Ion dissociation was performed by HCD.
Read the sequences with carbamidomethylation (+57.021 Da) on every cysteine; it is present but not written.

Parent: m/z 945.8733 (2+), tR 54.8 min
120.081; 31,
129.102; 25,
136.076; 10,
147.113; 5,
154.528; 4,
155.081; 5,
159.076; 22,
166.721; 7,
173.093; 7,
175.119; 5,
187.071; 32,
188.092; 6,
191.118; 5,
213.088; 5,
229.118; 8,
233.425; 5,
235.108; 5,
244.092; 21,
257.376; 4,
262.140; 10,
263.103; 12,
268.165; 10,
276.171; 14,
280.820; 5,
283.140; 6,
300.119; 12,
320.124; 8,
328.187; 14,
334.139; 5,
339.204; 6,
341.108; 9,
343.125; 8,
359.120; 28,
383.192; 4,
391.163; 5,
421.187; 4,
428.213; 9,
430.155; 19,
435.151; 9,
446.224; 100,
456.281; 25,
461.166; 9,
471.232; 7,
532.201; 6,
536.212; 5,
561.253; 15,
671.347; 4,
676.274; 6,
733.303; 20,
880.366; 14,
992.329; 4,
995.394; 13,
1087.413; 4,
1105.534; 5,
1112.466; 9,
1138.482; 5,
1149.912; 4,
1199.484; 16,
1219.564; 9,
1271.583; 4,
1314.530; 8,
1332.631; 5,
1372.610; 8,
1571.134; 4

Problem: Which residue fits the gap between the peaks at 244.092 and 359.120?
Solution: Subtraction gives 115.028, which matches the residue mass of aspartate (D) (115.027).

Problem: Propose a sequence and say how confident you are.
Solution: DAGDAFDGFDFGDDPSDK
Certainty: 99%
Runners-up: none

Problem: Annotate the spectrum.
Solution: y(1) (147.113) | y(2) (262.140) | y(4) (446.224) | y(5) (561.253) | y(6) (676.274) | y(7) (733.303) | y(8) (880.366) | y(9) (995.394) | y(11) (1199.484) | b(2) (187.071) | b(3) (244.092) | b(4) (359.120) | b(5) (430.155) | y(1)-H2O (129.102) | y(4)-H2O (428.213) | b(4)-H2O (341.108) | a(2) (159.076) | internal DP (213.088) | internal FD-CO (235.108) | internal FD (263.103) | internal DPS (300.119) | internal FDG (320.124) | internal DAF (334.139) | internal GDAF (391.163) | internal DGFD (435.151) | Imm-F (120.081)

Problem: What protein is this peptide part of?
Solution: Fibrinogen gamma chain (FGG, P02679), residues 311 to 328.

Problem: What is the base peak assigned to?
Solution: The signal at m/z 446.224 corresponds to y(4), namely the last 4 residues (PSDK), charge 1+.

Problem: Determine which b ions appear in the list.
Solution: b2, b3, b4 and b5.

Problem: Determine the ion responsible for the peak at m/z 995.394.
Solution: The ion y(9) gives the peak at m/z 995.394; it corresponds to the last 9 residues (DFGDDPSDK), charge 1+.